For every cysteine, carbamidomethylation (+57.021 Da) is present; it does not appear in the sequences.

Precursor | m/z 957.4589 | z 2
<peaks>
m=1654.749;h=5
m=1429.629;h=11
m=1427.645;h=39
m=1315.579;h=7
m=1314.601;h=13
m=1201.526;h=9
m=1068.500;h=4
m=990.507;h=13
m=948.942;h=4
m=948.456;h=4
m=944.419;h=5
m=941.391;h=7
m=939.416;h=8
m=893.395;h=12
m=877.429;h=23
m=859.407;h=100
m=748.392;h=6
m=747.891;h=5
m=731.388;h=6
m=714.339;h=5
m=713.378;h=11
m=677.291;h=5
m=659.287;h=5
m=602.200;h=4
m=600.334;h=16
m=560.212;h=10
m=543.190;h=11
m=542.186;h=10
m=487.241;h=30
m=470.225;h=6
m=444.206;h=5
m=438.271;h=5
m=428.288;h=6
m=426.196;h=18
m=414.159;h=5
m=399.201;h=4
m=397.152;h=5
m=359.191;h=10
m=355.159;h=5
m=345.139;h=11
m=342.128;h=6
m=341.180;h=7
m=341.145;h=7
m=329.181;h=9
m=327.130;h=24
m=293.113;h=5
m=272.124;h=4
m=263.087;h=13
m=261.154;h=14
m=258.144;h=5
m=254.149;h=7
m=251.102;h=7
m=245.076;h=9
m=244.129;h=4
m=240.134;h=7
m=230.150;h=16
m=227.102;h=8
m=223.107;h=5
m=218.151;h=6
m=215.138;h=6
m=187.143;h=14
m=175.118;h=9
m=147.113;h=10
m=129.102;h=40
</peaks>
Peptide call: KETKPEPMEEDLPENK (0.90)
Modified residues: none
Calculated monoisotopic mass: 1912.9088 Da
Share of listed intensity explained: 32%
Backbone bonds with an ion: 7 of 15
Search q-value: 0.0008
Source protein: Stress-induced-phosphoprotein 1 (STIP1, P31948)
Position in protein: 207-222
Precursor neutral mass: 1912.903 Da
Annotation:
y1-H2O: 129.102
y1: 147.113
a2: 230.150
b2-H2O: 240.134
y2-NH3: 244.129
b2: 258.144
y2: 261.154
int. PEN: 341.145
b3-H2O: 341.180
b3: 359.191
y4-NH3: 470.225
y5: 600.334
b6: 713.378
b12^2: 714.339
parent-H2O^2: 948.456
parent-NH3^2: 948.942
y10: 1201.526
b11: 1314.601
b12: 1427.645

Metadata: The biological material was derived from Homo sapiens. The sample: strain: VCaP; material: prostate cancer cell line. Enzymatic digestion was performed using trypsin. The measurements used Q Exactive Plus as the mass spectrometer and HCD for fragmentation.